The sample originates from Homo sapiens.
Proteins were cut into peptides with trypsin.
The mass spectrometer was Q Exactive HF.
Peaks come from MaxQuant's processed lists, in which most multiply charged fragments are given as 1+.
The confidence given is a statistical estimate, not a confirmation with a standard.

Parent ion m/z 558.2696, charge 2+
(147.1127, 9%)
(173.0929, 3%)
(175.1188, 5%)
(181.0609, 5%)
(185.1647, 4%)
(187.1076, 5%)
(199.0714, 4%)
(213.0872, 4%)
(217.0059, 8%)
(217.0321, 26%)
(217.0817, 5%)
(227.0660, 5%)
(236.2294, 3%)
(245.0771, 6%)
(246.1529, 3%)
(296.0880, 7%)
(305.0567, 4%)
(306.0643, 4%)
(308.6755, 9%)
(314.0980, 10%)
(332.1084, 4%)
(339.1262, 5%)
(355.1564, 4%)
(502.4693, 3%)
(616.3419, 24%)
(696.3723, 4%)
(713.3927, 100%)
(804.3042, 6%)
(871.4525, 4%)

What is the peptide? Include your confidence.
1. EDSAPPSSVAR | high

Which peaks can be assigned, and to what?
175.12 -> y1, 187.11 -> internal SV, 217.08 -> a2, 227.07 -> b2-18, 245.08 -> b2, 246.15 -> y2, 308.68 -> y6(2+), 314.10 -> b3-18, 332.11 -> b3, 616.34 -> y6, 696.37 -> y7-17, 713.39 -> y7, 871.45 -> y9